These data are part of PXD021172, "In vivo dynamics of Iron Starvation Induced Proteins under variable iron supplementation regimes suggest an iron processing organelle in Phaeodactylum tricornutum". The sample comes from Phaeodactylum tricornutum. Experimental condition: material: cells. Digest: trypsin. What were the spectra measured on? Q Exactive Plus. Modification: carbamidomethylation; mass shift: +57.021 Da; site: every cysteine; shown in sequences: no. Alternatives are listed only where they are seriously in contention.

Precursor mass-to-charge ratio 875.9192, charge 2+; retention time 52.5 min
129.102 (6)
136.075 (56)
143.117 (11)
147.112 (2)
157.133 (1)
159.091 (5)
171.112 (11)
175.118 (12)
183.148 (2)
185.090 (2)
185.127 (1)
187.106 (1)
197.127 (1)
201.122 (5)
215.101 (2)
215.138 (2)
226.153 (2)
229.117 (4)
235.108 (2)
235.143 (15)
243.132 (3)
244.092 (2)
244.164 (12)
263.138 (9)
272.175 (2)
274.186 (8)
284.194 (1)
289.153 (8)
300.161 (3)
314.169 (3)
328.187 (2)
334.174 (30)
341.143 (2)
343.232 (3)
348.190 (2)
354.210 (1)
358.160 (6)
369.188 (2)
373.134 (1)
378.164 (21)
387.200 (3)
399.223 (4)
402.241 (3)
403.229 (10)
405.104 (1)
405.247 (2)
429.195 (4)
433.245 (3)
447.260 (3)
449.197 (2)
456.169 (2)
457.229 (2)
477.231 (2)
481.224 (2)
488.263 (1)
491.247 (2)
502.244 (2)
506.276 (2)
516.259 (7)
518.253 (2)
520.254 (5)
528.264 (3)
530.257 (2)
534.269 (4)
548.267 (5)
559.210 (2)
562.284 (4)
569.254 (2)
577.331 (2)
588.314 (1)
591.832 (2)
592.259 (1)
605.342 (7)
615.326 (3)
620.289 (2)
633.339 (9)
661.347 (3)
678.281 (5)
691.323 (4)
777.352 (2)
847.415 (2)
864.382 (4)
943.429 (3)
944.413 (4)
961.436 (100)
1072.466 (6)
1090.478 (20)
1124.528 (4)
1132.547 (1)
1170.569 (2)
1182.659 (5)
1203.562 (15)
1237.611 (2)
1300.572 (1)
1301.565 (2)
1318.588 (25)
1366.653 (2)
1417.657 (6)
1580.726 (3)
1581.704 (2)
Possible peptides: {"AVYVDLEPSVCDEVR": "confident, 99%"}
Mods: only the fixed ones; Elemental formula: C75H119N19O27S; Calculated mass: 1749.8244 Da; Backbone bonds with an ion: 13 of 14; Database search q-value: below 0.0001; Protein: Tubulin alpha chain (Q5G916)
Fragment matches: 136.075 imm Y, 143.117 a2, 171.112 b2, 175.118 y1, 185.090 internal PS, 187.106 internal SV, 201.122 internal DL-CO, 215.101 internal VD, 215.138 internal LE-CO, 229.117 internal DL, 235.143 internal VY-CO, 243.132 internal LE, 263.138 internal VY, 274.186 y2, 328.187 internal VDL, 334.174 b3, 358.160 internal DLE, 378.164 internal YVD, 403.229 y3, 405.104 internal CDE, 405.247 a4, 433.245 b4, 457.229 internal VDLE, 477.231 internal VYVD, 481.224 y8 2+, 491.247 internal YVDL, 518.253 y4, 530.257 b5-H2O, 548.267 b5, 661.347 b6, 678.281 y5, 777.352 y6, 864.382 y7, 943.429 y8-H2O, 944.413 y8-NH3, 961.436 y8, 1072.466 y9-H2O, 1090.478 y9, 1203.562 y10, 1300.572 y11-H2O, 1301.565 y11-NH3, 1318.588 y11, 1417.657 y12, 1580.726 y13